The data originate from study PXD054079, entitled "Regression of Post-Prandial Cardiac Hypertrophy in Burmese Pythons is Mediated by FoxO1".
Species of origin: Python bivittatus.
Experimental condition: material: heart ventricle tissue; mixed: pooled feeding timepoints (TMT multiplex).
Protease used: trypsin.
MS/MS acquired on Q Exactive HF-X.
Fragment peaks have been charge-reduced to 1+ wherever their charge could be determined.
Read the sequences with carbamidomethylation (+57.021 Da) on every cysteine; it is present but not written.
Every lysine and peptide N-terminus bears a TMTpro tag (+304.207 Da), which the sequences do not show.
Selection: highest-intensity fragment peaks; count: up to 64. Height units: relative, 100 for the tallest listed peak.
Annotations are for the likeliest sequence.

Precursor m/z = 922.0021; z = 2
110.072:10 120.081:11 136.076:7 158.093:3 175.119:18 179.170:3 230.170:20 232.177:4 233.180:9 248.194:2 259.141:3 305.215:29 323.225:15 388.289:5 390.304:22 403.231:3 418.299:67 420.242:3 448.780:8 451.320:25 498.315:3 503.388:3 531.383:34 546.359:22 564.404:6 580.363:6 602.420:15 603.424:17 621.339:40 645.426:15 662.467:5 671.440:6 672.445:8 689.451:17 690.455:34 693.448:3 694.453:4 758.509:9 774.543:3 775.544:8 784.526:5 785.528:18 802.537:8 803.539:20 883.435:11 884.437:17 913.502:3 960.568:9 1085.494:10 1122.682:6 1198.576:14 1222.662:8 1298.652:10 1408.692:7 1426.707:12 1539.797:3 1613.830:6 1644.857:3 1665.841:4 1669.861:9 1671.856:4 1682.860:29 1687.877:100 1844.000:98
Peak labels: {"y1 +R": 175.119, "y5": 621.339, "y7 +FD": 883.435, "y9 +SD": 1085.494, "y10 +I": 1198.576, "b1 +L": 418.299, "b2 +Q": 546.359, "b3 +V": 645.426, "b4 +I": 758.509, "b6 +SD": 960.568, "b8 +FD": 1222.662, "y1-NH3": 158.093, "y2-NH3": 259.141, "a1": 390.304, "immonium F": 120.081, "tag ion": 305.215}
Likeliest peptide: LQVISDFDMTLTR
How sure: 0.99
PTMs: only the fixed ones
Chemical formula: C75[13C]7H136N18[15N]2O25S
Error: +0.8 ppm
Share of listed intensity explained: 31%
Backbone bonds with an ion: 7 of 12
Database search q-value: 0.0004
Source protein: 5'-nucleotidase (NT5C3B, A0A9F5IHL0)
Taxon: Python bivittatus
Precursor neutral mass: 1841.990 Da